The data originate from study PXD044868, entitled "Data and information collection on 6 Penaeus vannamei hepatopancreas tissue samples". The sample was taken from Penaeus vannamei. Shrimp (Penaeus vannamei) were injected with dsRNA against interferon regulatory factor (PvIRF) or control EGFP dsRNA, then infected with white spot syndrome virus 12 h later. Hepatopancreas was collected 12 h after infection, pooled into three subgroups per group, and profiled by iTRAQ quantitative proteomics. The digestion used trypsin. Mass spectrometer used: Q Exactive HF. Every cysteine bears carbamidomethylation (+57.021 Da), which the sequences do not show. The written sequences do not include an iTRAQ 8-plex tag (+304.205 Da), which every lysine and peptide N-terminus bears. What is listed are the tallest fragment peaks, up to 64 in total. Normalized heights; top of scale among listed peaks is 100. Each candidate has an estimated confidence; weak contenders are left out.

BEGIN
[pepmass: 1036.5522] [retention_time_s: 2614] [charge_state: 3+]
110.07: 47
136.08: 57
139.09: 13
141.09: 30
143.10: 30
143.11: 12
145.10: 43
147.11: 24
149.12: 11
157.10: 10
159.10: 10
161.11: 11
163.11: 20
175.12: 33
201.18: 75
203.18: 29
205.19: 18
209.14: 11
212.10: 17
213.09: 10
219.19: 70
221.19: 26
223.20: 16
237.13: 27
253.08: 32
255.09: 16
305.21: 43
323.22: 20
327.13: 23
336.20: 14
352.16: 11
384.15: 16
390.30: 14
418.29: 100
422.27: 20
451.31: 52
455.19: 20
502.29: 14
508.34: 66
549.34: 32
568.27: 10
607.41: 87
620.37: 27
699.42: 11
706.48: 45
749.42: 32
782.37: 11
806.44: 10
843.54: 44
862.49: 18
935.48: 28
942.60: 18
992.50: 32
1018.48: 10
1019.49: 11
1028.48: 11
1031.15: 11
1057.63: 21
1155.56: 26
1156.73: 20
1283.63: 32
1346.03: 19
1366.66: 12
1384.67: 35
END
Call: IMAEGEGYQTPNDGAIVDVHVVGK
Estimated probability: 99%
Not ruled out: none close
Chemical formula: C122[13C]14H219N35[15N]2O43S | Explained intensity: 59% | Backbone bonds with an ion: 18 of 23 | Measured neutral mass: 3106.635 Da
Ion assignments: y1 (451.31); y2 (508.34); y3 (607.41); y4 (706.48); y5 (843.54); y5²⁺ (422.27); y6 (942.60); y7 (1057.63); y11²⁺ (699.42); y14²⁺ (862.49); b1 (418.29); b2 (549.34); b3 (620.37); b4 (749.42); b5 (806.44); b6 (935.48); b7 (992.50); b8 (1155.56); b9 (1283.63); b10 (1384.67); b10-H2O (1366.66); a1 (390.30); int(VG) (157.10); int(VH-CO) (209.14); int(PN) (212.10); int(VH) (237.13); int(PND) (327.13); int(VHV) (336.20); int(DVH) (352.16); int(PNDG) (384.15); int(PNDGA) (455.19); int(PNDGAI) (568.27); imm(H) (110.07); imm(Y) (136.08)